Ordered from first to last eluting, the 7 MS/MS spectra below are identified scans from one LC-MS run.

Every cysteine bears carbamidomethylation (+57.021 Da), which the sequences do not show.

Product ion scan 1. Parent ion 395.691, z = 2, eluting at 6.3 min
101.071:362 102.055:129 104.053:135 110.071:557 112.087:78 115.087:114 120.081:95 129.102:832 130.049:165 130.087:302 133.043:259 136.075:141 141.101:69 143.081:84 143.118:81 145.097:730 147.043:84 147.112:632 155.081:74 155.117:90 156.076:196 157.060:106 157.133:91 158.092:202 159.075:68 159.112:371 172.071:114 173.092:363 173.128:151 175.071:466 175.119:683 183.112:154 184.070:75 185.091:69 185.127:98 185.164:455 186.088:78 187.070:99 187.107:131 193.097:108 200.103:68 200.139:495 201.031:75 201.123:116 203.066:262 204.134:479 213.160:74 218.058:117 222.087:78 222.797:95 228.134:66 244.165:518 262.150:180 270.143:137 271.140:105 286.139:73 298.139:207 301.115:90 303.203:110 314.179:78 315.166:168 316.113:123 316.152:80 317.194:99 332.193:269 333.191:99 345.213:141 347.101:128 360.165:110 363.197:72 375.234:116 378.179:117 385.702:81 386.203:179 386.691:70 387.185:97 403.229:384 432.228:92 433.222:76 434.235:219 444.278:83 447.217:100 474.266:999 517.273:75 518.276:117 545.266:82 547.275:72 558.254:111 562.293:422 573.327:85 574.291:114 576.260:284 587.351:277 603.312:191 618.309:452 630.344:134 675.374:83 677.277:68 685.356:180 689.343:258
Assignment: CGEVTPK
Confidence: strong
Not ruled out: none
Bond coverage: 6 of 6
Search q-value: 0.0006
Residues whose order the peaks leave open: none
Interpreted peaks: 102.055: imm E; 129.102: y_1-H2O; 130.087: y_1-NH3; 133.043: a_1; 147.112: y_1; 218.058: b_2; 244.165: y_2; 345.213: y_3; 347.101: b_3; 444.278: y_4; 573.327: y_5; 630.344: y_6

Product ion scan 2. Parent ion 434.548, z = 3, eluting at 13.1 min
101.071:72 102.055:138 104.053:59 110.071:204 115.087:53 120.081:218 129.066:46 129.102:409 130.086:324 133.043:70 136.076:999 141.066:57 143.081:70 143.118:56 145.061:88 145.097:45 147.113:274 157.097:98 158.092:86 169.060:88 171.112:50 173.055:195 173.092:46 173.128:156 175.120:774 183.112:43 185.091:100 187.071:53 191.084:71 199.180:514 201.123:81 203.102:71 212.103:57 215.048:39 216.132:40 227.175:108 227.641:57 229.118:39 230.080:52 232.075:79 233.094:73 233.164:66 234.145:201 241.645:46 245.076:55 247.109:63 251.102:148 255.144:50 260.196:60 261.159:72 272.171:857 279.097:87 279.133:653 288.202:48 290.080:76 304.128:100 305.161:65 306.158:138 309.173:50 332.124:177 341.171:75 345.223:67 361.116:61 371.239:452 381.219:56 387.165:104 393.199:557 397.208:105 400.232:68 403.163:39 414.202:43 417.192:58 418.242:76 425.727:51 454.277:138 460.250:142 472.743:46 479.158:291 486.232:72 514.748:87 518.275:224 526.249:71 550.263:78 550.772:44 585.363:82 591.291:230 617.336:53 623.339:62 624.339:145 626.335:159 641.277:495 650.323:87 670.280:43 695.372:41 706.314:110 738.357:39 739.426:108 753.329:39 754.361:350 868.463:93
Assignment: TTACELGSHGIR
Confidence: strong
Not ruled out: none
Bond coverage: 9 of 11
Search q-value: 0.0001
Residues whose order the peaks leave open: G7-S8
Interpreted peaks: 102.055: imm E; 110.071: imm H; 133.043: imm C(cam); 158.092: y_1-NH3; 175.120: y_1; 185.091: b_2-H2O; 203.102: b_2; 241.645: y_4^2; 288.202: y_2; 305.161: y_6-NH3^2; 345.223: y_3; 425.727: y_8-H2O^2; 514.748: y_9^2; 550.263: y_10^2; 626.335: y_6; 739.426: y_7; 868.463: y_8

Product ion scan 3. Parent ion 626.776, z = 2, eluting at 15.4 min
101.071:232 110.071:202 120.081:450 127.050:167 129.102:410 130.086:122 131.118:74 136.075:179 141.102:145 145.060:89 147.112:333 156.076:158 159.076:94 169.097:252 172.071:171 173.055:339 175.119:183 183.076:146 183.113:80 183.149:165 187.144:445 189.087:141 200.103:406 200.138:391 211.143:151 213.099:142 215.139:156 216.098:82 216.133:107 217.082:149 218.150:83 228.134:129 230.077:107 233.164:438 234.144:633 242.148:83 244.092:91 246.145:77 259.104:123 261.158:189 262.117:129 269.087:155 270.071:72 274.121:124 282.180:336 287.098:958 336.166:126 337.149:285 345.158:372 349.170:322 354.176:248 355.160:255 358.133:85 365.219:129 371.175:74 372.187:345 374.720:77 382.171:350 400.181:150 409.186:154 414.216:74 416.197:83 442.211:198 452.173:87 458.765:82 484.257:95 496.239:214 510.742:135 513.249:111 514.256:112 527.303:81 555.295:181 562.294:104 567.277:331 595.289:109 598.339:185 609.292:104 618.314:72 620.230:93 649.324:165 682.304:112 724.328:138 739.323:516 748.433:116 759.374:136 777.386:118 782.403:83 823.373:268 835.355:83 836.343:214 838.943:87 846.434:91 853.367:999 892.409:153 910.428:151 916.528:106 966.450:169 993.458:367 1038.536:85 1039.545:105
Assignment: GDNINGDAFDSK
Confidence: very strong
Not ruled out: none
Bond coverage: 10 of 11
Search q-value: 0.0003
Residues whose order the peaks leave open: G1-D2
Interpreted peaks: 120.081: imm F; 129.102: y_1-H2O; 130.086: y_1-NH3; 145.060: a_2; 147.112: y_1; 173.055: b_2; 216.133: y_2-H2O; 234.144: y_2; 244.092: internal GDA; 259.104: a_3; 269.087: b_3-H2O; 270.071: b_3-NH3; 287.098: b_3; 349.170: y_3; 358.133: internal NGDA; 372.187: a_4; 382.171: b_4-H2O; 400.181: b_4; 496.239: y_4; 567.277: y_5; 682.304: y_6; 739.323: y_7; 835.355: y_8-H2O; 836.343: y_8-NH3; 853.367: y_8; 966.450: y_9

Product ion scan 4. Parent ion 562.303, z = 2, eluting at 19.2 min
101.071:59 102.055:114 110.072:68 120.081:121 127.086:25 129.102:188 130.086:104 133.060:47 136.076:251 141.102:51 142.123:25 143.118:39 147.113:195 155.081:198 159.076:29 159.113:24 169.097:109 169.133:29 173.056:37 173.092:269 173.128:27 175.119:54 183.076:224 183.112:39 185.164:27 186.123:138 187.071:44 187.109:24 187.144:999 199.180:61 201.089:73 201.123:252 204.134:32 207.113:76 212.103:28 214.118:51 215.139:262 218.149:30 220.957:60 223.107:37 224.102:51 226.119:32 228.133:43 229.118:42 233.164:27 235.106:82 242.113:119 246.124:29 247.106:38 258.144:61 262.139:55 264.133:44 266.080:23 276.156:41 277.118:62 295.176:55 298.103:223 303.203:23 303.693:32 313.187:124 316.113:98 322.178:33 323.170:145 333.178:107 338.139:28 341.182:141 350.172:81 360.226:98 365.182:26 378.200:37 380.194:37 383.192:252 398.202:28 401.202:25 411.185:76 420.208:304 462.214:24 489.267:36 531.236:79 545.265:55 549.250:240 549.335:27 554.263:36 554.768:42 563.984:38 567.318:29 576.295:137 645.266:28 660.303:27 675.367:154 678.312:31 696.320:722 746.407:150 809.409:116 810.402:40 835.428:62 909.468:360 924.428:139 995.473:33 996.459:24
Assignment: TIYAVSEGGVK
Confidence: very strong
Not ruled out: none
Bond coverage: 8 of 10
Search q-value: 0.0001
Residues whose order the peaks leave open: T1-I2, G9-V10
Interpreted peaks: 102.055: imm E; 129.102: y_1-H2O; 130.086: y_1-NH3; 136.076: imm Y; 147.113: y_1; 187.144: a_2; 214.118: internal GGV; 215.139: b_2; 258.144: internal AVS; 303.203: y_3; 360.226: y_4; 378.200: b_3; 489.267: y_5; 576.295: y_6; 675.367: y_7; 746.407: y_8; 909.468: y_9
Likely co-fragmented peptide: EADIFESGEK (2+, m/z 562.76): 276.156: y_2; 316.113: b_3; 333.178: y_3; 420.208: y_4; 549.250: y_5; 696.320: y_6; 809.409: y_7; 924.428: y_8; 995.473: y_9

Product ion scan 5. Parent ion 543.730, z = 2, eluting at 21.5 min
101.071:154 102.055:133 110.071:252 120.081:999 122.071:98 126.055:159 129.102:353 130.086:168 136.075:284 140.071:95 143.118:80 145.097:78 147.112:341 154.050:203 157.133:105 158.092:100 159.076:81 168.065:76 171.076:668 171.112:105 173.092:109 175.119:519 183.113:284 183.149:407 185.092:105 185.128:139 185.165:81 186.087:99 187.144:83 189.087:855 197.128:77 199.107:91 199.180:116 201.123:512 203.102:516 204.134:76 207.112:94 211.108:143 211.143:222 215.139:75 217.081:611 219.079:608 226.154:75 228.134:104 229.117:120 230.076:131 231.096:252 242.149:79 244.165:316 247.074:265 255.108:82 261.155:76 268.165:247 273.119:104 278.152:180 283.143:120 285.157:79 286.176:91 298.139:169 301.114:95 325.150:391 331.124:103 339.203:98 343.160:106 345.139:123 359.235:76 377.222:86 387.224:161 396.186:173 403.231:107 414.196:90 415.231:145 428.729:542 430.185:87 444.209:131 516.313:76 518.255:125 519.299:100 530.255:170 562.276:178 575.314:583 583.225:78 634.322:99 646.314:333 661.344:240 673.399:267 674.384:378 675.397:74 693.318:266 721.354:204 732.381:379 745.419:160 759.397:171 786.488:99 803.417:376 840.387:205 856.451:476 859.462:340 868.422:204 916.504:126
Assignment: DMFYDGNPK
Confidence: very strong
Not ruled out: none
Bond coverage: 6 of 8
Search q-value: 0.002
Residues whose order the peaks leave open: D1-M2, G6-N7
Interpreted peaks: 120.081: imm F; 129.102: y_1-H2O; 130.086: y_1-NH3; 136.075: imm Y; 147.112: y_1; 219.079: a_2; 226.154: y_2-H2O; 244.165: y_2; 247.074: b_2; 415.231: y_4; 530.255: y_5; 693.318: y_6; 840.387: y_7

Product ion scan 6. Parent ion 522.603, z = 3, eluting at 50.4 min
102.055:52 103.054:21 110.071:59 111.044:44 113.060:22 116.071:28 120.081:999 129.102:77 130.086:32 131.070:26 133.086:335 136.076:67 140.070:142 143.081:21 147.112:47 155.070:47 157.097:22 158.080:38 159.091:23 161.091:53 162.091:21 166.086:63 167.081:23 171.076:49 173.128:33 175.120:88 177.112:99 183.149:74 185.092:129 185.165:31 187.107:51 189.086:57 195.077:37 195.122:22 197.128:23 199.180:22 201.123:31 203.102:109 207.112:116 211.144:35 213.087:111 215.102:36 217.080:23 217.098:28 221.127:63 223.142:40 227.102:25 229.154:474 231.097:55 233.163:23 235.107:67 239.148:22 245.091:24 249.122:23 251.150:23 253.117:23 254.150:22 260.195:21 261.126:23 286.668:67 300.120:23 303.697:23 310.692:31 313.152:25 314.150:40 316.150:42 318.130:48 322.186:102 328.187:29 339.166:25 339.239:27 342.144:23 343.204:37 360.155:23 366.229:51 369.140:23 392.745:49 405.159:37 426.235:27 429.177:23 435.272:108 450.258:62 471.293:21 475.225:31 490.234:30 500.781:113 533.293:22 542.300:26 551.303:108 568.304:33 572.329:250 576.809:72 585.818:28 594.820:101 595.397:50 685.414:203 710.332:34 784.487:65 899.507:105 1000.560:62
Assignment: ETFSTTDVLHIFR
Confidence: very strong
Not ruled out: none
Bond coverage: 11 of 12
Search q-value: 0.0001
Residues whose order the peaks leave open: E1-T2
Interpreted peaks: 102.055: a_1; 110.071: imm H; 120.081: imm F; 161.091: internal ST-CO; 171.076: internal ST-H2O; 175.120: y_1; 187.107: internal DV-CO; 189.086: internal ST; 203.102: a_2; 207.112: internal FS-CO; 213.087: b_2-H2O; 215.102: internal DV; 217.080: internal TD; 217.098: internal FS-H2O; 221.127: internal TF-CO; 231.097: b_2; 235.107: internal FS; 249.122: internal TF; 251.150: internal LH; 286.668: y_4^2; 300.120: internal TTD-H2O; 316.150: internal TDV; 318.130: internal TTD; 322.186: y_2; 328.187: internal DVL; 360.155: b_3-H2O; 392.745: y_6^2; 405.159: internal STTD; 435.272: y_3; 450.258: y_7^2; 500.781: y_8^2; 542.300: y_9-H2O^2; 551.303: y_9^2; 572.329: y_4; 585.818: y_10-H2O^2; 594.820: y_10^2; 685.414: y_5; 784.487: y_6; 899.507: y_7; 1000.560: y_8

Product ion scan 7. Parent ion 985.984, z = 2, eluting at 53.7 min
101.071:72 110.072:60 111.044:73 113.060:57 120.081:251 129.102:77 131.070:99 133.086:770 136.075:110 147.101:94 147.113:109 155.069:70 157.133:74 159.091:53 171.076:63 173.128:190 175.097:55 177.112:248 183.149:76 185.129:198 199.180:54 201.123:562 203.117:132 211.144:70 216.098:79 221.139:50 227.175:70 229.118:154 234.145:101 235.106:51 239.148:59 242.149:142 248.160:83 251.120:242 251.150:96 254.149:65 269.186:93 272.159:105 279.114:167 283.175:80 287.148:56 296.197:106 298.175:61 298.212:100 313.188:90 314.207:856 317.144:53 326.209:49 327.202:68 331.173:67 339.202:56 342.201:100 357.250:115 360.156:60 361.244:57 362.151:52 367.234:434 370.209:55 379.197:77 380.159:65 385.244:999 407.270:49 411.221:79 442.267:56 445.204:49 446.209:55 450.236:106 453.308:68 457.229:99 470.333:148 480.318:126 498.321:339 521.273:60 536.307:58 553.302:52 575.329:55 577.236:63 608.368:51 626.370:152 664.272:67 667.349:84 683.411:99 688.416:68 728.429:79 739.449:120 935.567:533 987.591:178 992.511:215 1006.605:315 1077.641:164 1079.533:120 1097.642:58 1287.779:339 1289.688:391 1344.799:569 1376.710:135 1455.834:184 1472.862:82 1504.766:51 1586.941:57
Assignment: FMTSGASPLSPEVMEFLK
Confidence: strong
Not ruled out: none
Bond coverage: 11 of 17
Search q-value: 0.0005
Residues whose order the peaks leave open: F1-M2, G5-A6, P8-L9, P11-V13, F16-L17
Interpreted peaks: 120.081: imm F; 129.102: y_1-H2O; 147.113: y_1; 251.120: a_2; 279.114: b_2; 362.151: b_3-H2O; 380.159: b_3; 407.270: y_3; 536.307: y_4; 577.236: b_6-H2O; 664.272: b_7-H2O; 667.349: y_5; 992.511: y_8; 1079.533: y_9; 1289.688: y_11; 1376.710: y_12; 1504.766: y_14
Likely co-fragmented peptide: SLLALQGPLAAPVLQHLTK (2+, m/z 985.59): 201.123: b_2; 248.160: y_2; 314.207: b_3; 361.244: y_3; 385.244: b_4; 683.411: b_7; 739.449: y_6; 935.567: y_8; 1006.605: y_9; 1077.641: y_10; 1287.779: y_12; 1344.799: y_13; 1472.862: y_14

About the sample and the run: Species: Arabidopsis thaliana. The sample: material: anthers; time: flower stage 12-15; genotype: QQS overexpression (35S:QQS-Flag); extract: anti-FLAG immunoprecipitation. Protease for the digest: trypsin. Tandem mass spectra were obtained on LTQ by means of HCD fragmentation.